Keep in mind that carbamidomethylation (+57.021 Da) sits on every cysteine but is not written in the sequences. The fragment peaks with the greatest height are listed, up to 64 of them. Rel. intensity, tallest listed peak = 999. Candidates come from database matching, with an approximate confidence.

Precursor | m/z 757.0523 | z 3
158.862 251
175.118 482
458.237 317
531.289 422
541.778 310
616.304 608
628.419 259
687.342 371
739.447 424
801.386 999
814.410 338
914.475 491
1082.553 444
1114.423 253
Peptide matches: {"ITYPDSIVSPNPALNASAPADR": "fairly high, 90%"}
Modifications: none
Elemental formula: C99H157N27O34
Calculated monoisotopic mass: 2268.1386 Da
Precursor mass error: -1.6 ppm
Intensity explained: 67%
Backbone bonds with an ion: 7 of 21
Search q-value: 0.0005
Measured neutral mass: 2268.135 Da
Stretches of unproven order: I1-N11, P12-A13, S17-A18, P19-D21
Annotated peaks: y8+ at 801.386; y6+ at 616.304; y9+ at 914.475; y1+ at 175.118; y11+ at 1082.553; y7+ at 687.342; y4+ at 458.237; y11++ at 541.778

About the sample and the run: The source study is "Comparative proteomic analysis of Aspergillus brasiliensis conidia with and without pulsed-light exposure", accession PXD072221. The analysed material came from Aspergillus brasiliensis CBS 101740. Sample conditions: strain: CBS 101740; material: conidia; treatment: untreated control; dose: 0 J/cm2. Proteolytic enzyme: trypsin. Note that the instrument was Q Exactive HF.